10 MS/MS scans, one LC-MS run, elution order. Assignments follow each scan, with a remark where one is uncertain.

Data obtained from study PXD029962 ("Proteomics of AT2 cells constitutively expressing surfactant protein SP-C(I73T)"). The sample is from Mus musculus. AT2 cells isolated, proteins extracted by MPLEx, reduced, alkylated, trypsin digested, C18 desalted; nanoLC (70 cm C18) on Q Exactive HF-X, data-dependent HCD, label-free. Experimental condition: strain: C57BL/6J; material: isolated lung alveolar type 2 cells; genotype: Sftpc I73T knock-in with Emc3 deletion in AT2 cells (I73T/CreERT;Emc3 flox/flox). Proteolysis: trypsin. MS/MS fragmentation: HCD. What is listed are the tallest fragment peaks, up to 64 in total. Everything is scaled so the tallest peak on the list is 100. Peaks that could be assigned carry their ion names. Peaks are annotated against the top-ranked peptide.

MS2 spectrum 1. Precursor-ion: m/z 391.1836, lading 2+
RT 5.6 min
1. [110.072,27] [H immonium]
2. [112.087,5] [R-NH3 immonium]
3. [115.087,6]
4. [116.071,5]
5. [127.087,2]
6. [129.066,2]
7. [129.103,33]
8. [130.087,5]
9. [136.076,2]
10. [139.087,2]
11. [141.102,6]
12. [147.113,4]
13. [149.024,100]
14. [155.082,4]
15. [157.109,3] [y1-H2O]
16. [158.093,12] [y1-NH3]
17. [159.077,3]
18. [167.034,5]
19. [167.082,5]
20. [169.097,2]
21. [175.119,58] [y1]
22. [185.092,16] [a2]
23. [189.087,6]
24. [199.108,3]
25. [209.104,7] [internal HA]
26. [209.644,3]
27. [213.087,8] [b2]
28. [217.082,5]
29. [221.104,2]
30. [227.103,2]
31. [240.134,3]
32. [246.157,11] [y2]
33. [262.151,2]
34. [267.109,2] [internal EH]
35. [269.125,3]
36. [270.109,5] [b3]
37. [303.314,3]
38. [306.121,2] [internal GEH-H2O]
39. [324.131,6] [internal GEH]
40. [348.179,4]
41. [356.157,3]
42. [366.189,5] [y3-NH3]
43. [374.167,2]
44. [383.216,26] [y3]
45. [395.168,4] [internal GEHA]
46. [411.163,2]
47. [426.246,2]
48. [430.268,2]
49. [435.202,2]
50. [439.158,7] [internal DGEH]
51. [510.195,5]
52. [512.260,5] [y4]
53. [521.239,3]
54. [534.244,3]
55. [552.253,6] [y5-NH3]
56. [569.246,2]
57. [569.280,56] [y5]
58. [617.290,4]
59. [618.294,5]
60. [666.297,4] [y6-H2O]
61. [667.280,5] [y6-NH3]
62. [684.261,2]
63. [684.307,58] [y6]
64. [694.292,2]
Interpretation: PDGEHAR
Assignment confidence: confident, 99%
Mods: none; Chemical formula: C31H48N12O12; Bonds covered: 6 of 6; Source protein: Heterogeneous nuclear ribonucleoprotein M (Hnrnpm, Q9D0E1); Neutral mass: 780.353 Da; Specificity: one end was not made by the enzyme

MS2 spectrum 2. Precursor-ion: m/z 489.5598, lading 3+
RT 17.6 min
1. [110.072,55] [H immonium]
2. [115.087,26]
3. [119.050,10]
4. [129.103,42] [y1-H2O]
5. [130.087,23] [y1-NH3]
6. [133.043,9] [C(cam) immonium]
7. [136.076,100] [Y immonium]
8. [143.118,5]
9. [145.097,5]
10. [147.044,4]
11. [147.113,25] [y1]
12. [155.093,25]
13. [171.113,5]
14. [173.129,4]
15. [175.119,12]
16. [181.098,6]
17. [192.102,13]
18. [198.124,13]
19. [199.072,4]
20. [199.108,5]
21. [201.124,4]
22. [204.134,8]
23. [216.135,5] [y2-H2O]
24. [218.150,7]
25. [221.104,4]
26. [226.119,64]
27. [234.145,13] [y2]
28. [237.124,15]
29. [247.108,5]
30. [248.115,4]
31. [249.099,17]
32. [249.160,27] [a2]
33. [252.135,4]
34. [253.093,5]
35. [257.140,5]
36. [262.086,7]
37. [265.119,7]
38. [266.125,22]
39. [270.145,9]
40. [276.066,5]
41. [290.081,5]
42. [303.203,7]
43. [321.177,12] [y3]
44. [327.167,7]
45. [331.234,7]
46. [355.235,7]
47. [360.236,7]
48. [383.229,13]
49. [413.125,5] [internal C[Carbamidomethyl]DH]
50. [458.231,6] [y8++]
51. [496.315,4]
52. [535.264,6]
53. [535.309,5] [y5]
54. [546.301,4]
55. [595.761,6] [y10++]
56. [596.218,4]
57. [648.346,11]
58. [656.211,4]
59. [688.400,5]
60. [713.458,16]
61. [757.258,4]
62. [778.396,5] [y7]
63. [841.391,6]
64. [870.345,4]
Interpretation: YIC[Carbamidomethyl]DHQDTISSK
Assignment confidence: leaning, 75%
Neutral mass: 1465.658 Da

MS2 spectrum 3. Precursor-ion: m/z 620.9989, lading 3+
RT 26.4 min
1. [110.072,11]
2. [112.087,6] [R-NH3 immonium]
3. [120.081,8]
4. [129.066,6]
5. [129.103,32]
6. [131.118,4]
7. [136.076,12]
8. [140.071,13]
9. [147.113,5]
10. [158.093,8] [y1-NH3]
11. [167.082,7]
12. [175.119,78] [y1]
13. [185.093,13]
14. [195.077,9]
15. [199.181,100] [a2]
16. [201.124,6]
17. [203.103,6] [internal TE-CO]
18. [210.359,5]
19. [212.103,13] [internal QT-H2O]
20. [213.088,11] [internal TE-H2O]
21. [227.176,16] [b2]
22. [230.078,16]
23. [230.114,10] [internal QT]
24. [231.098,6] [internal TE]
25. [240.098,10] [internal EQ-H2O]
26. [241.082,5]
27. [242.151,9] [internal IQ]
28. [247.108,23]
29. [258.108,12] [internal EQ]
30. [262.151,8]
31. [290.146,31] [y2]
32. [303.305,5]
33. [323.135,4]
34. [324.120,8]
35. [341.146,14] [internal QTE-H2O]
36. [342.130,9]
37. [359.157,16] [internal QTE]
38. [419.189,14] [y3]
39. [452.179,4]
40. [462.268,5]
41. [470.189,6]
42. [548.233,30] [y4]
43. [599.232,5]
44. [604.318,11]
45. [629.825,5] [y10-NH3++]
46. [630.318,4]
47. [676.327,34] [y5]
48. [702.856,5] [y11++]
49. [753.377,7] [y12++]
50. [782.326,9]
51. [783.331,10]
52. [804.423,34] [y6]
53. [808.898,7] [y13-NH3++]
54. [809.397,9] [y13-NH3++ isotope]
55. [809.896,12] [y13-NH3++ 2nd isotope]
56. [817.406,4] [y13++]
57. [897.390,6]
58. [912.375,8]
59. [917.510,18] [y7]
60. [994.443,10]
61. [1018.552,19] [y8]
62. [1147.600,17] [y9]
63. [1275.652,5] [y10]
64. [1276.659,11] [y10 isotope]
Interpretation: LIQTEQETLKKEEDR selected as M+1
Assignment confidence: confident, 99%
Mods: none; Chemical formula: C78H134N22O30; Bonds covered: 13 of 14; Source protein: Ciliary rootlet coiled-coil protein 2 (Crocc2, F6XLV1); Neutral mass: 1859.975 Da (M+1 peak)

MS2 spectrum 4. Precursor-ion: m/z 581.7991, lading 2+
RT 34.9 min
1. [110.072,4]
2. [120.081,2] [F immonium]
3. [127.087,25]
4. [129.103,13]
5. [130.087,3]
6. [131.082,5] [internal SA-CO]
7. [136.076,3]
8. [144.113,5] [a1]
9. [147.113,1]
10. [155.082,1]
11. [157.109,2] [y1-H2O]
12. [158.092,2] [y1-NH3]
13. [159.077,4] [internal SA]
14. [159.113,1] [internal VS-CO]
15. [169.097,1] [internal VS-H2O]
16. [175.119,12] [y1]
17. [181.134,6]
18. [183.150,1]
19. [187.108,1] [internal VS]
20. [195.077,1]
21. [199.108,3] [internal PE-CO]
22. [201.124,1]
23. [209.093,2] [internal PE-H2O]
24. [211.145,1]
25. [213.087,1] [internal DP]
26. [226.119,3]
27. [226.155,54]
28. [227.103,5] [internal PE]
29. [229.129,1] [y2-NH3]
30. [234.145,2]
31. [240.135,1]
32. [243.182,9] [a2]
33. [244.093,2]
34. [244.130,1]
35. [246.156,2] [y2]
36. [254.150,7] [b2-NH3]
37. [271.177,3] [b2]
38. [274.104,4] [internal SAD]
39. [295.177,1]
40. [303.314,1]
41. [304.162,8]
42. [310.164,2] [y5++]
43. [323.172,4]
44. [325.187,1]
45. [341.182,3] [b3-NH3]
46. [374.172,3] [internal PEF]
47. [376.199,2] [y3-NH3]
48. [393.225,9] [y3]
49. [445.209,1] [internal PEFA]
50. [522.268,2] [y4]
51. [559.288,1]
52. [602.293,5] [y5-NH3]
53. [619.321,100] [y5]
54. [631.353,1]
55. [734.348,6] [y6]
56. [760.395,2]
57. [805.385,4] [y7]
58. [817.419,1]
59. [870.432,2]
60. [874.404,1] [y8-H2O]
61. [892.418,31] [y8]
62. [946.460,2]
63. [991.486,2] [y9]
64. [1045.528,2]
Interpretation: [Carbamyl]-KVSADPEFAR
Assignment confidence: fairly confident, 85%
Mods: carbamylation on the N-terminus; Chemical formula: C50H79N15O17; Bonds covered: 9 of 9; Source protein: Carbonyl reductase [NADPH] 2 (Cbr2, P08074); Neutral mass: 1161.584 Da

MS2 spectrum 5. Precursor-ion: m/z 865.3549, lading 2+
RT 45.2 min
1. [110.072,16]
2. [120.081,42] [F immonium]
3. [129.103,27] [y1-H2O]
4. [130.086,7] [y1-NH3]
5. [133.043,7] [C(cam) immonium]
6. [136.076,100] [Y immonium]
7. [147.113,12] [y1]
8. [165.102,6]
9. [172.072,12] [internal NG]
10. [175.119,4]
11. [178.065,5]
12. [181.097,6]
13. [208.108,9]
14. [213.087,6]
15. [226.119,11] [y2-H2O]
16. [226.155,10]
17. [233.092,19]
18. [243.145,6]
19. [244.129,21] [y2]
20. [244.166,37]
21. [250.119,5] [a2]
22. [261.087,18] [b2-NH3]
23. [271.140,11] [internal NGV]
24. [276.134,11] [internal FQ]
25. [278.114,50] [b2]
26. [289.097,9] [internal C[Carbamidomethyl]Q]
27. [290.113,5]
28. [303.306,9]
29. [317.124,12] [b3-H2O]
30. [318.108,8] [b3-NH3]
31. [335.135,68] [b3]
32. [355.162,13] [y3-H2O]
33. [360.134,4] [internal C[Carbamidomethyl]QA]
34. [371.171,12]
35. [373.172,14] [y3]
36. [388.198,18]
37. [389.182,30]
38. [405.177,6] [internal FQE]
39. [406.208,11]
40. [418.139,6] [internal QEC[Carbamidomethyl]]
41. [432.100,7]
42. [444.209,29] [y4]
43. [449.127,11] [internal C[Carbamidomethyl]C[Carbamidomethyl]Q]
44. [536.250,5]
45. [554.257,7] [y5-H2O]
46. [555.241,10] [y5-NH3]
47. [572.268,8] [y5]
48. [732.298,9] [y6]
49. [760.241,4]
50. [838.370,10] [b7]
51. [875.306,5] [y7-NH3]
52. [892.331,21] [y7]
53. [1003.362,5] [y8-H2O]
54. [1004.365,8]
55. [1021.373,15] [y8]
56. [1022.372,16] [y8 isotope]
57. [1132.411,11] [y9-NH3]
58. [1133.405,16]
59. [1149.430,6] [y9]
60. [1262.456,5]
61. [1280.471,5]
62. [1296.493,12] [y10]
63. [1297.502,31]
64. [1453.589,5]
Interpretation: YNGVFQEC[Carbamidomethyl]C[Carbamidomethyl]QAED[Dehydrated]K
Assignment confidence: fairly confident, 90%
Mods: carbamidomethylation on C8, carbamidomethylation on C9 and dehydration on D13; Chemical formula: C72H104N20O26S2; Bonds covered: 12 of 13; Source protein: Albumin (ALB, P02769); Neutral mass: 1728.695 Da

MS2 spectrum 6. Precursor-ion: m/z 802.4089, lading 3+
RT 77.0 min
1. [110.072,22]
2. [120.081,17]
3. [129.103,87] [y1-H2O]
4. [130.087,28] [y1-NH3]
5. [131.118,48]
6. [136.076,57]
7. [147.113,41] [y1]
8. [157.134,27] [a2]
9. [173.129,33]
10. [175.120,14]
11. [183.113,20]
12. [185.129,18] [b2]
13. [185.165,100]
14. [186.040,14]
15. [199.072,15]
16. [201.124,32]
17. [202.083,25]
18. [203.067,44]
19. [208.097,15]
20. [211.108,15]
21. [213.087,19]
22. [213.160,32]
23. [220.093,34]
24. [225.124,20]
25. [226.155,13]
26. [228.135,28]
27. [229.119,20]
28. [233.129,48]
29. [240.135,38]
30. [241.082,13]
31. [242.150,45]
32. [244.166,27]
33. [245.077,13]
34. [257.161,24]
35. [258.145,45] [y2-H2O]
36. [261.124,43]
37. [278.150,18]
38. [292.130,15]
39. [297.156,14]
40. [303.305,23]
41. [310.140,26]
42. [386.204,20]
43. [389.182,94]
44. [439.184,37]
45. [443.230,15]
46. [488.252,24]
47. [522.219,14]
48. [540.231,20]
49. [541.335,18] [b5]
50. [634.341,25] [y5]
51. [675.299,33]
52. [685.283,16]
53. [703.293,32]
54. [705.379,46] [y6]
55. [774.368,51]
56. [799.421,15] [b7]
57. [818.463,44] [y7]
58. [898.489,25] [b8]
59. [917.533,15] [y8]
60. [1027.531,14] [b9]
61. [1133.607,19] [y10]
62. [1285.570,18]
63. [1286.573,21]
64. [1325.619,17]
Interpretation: ALEKVEEVEEDSEVLATEKEK selected as M+1
Assignment confidence: confident, 99%
Mods: none; Chemical formula: C102H170N24O42; Bonds covered: 11 of 20; Source protein: A-kinase anchor protein 12 (Akap12, Q9WTQ5); Neutral mass: 2404.205 Da (M+1 peak)

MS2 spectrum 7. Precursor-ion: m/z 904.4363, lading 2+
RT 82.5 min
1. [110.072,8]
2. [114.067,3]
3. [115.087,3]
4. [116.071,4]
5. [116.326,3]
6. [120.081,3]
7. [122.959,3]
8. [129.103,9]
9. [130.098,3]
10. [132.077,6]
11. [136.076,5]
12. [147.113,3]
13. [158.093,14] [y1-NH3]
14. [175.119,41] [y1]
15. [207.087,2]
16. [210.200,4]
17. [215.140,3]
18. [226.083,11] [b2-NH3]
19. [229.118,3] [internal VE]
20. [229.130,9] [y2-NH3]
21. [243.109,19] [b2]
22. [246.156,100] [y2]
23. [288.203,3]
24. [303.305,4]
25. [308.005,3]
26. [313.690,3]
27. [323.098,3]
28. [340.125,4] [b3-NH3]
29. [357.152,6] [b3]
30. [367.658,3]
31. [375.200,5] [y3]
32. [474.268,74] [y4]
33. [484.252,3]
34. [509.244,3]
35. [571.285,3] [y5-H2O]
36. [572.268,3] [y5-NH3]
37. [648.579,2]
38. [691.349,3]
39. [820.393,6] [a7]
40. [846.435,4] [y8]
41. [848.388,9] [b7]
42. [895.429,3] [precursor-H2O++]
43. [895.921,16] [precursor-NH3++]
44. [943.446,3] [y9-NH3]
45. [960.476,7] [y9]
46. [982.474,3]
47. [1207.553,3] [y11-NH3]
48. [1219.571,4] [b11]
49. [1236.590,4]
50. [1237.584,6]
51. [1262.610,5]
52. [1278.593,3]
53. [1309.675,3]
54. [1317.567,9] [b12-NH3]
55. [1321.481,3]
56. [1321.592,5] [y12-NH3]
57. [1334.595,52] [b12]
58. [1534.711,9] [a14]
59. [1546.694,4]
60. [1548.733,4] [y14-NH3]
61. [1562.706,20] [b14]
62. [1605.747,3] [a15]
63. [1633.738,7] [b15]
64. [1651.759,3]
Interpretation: NQNINLENSLGDVEAR with a sodium ion in place of a proton (+21.982 Da) (unlocalised)
Assignment confidence: fairly confident, 90%
Source protein: Keratin, type I cytoskeletal 18 (Krt18, P05784); Neutral mass: 1806.858 Da

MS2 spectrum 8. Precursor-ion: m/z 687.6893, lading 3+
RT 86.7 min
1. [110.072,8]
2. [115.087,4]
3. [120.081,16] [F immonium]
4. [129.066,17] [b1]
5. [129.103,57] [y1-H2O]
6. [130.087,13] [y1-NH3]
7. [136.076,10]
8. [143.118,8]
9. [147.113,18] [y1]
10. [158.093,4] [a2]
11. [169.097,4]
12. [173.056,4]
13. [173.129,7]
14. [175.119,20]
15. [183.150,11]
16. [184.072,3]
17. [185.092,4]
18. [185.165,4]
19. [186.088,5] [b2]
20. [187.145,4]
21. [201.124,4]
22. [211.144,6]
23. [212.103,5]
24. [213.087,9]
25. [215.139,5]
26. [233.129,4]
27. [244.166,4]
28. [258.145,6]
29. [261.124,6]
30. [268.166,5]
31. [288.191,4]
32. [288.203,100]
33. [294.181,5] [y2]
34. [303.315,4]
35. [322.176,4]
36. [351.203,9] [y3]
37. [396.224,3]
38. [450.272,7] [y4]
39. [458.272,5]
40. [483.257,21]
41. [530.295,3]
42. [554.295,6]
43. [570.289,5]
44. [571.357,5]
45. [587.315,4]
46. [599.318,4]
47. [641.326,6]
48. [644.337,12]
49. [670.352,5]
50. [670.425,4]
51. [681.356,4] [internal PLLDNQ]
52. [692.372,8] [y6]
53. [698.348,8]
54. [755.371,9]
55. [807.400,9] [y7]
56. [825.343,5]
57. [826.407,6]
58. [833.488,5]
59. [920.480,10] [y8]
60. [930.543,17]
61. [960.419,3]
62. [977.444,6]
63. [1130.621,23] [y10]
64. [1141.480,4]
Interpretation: [Carbamidomethyl]-AGGSASAMLQPLLDNQVGFK
Assignment confidence: tentative, 50%
Could also be: AGGSASAM[Carbamidomethyl]LQPLLDNQVGFK - doubtful, 10%
Neutral mass: 2060.046 Da

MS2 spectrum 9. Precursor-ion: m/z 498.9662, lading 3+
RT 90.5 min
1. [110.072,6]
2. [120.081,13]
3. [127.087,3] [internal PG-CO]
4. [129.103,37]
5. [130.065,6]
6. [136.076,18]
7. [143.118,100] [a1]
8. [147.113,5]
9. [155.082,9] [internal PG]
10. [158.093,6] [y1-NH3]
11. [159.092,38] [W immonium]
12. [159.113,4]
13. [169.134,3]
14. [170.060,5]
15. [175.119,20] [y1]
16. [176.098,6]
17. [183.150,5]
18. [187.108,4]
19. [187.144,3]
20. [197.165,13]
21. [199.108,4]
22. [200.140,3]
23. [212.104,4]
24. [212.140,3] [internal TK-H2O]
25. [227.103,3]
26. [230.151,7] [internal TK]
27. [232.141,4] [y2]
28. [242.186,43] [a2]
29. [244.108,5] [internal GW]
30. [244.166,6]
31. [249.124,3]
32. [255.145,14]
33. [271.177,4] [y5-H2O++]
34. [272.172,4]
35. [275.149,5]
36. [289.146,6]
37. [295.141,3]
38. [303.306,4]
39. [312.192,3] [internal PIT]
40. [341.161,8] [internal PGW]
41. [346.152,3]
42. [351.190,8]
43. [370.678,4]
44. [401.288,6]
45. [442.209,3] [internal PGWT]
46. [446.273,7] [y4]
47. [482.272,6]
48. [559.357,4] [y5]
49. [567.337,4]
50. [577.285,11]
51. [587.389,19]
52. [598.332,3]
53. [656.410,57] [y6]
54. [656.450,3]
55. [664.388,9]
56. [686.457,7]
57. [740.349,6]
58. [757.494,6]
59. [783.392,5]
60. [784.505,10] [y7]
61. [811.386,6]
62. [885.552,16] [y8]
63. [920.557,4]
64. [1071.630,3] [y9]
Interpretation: [Carbamidomethyl]-LVPGWTKPITIGR
Assignment confidence: leaning, 70%
Neutral mass: 1493.877 Da

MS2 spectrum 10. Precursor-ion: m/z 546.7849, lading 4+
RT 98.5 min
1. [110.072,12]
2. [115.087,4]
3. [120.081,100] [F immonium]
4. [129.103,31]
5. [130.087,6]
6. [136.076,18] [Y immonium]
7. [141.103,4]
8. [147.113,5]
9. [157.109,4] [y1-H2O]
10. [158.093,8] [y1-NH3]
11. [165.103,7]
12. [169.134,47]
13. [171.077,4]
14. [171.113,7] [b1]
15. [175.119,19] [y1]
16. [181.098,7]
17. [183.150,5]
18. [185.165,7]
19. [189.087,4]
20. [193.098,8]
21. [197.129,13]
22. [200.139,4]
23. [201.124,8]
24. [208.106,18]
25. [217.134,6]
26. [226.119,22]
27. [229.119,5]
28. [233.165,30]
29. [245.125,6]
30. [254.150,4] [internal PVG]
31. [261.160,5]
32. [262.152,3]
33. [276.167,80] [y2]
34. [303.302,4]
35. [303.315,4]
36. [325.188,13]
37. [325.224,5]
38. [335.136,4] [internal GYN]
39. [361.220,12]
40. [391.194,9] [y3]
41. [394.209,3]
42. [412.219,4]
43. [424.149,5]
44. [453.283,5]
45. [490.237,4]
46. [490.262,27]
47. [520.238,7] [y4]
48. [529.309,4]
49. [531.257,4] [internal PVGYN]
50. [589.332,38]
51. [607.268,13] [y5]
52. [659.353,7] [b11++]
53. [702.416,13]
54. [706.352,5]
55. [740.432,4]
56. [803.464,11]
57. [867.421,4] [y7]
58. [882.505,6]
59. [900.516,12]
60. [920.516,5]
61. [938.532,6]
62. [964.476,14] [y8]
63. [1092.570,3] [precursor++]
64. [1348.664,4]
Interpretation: [Carbamidomethyl]-LFPVGYNLMKPFLSEDTR
Assignment confidence: tentative, 50%
Could also be: LFPVGYNLMK[Carbamidomethyl]PFLSEDTR - doubtful, 10%; LFPVGYNLM[Carbamidomethyl]KPFLSEDTR - doubtful, 5%
Neutral mass: 2183.110 Da